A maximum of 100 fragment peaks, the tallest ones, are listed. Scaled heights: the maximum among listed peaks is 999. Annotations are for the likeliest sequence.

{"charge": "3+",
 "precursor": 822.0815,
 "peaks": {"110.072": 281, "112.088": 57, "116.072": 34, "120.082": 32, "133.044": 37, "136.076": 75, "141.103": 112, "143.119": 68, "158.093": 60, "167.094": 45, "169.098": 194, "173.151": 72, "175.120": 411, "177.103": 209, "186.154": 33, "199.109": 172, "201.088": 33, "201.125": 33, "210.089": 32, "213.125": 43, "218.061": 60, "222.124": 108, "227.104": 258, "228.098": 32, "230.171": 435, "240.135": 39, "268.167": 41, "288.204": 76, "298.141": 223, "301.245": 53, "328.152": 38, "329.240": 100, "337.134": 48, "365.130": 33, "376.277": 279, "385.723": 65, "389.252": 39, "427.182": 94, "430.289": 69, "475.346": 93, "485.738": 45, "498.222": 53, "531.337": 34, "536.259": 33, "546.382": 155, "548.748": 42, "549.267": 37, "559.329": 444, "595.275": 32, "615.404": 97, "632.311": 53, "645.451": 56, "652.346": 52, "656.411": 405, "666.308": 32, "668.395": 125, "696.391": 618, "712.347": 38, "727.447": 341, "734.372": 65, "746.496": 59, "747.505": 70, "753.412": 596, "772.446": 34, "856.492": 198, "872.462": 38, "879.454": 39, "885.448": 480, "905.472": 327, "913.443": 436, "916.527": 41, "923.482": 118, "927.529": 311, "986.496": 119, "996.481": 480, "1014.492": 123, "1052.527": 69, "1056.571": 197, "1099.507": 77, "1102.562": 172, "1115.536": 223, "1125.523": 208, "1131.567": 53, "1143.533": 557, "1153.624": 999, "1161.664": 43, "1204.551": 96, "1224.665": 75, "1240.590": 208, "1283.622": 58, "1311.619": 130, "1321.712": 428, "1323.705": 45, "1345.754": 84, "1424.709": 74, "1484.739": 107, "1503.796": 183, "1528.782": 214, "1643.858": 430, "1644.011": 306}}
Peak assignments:
* 1153.624 = y11+
* 696.391 = b4+
* 753.412 = b5+
* 1143.533 = b8+
* 885.448 = a6+
* 996.481 = b7-H2O+
* 559.329 = b3+
* 913.443 = b6+
* 230.171 = whole tag
* 1321.712 = y13+
* 175.120 = y1+
* 656.411 = y6+
* 727.447 = y7+
* 927.529 = y9+
* 110.072 = immonium H
* 227.104 = internal EP
* 298.141 = internal EPA
* 1115.536 = a8+
* 1240.590 = b9+
* 1125.523 = b8-H2O+
* 856.492 = y8+
* 1056.571 = y10+
* 169.098 = internal PA
* 199.109 = internal EP-CO
* 1311.619 = b10+
* 668.395 = a4+
* 1014.492 = b7+
* 986.496 = a7+
* 141.103 = internal PA-CO
* 329.240 = b1+
* 427.182 = internal PEAE
* 288.204 = y2+
* 1224.665 = y12+
* 430.289 = b2+
* 158.093 = y1-NH3+
* 218.061 = internal GC(cam)
* 1283.622 = a10+
* 112.088 = immonium R-NH3
* 301.245 = a1+
* 498.222 = internal PEAEA
* 268.167 = internal PAV
* 389.252 = y3+
* 240.135 = internal APA
* 328.152 = internal TEP
* 133.044 = immonium C(cam)
* 531.337 = a3+
* 201.088 = internal EA
* 201.125 = internal VT
* 595.275 = internal PAPEAE
Peptide candidates:
  (tmt)-VTEHGC(cam)TEPAPEAEAPAVTLR	confident
Chemical formula: C102[13C]4H171N28[15N]O36S
Mass error: -1.6 ppm
Measured neutral mass: 2463.223 Da
Stretches of unproven order: P16-V18

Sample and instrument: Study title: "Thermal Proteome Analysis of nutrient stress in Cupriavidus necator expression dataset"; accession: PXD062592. The analysed material came from Cupriavidus necator H16. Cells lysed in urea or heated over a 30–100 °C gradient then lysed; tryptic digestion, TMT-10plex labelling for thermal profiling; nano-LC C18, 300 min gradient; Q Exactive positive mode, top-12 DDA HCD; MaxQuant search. Recorded for this sample: strain: H16; material: cells. Enzyme: trypsin. Source instrument: Q Exactive. Charge deconvolution was applied to those fragments whose charge was readable.